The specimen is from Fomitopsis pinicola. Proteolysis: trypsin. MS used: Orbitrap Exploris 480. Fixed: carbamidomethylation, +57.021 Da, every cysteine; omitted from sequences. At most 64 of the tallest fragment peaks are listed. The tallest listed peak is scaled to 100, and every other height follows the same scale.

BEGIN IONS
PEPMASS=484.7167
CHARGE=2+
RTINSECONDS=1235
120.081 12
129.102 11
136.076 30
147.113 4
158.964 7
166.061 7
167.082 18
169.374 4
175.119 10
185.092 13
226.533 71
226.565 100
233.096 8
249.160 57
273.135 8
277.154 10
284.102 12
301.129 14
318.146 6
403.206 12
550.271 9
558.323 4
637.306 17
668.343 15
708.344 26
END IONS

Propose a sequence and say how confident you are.
1) EMASFNNR (99%)

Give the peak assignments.
175.12 is y1 | 403.21 is y3 | 550.27 is y4 | 637.31 is y5 | 708.34 is y6 | 233.10 is a2 | 120.08 is F immonium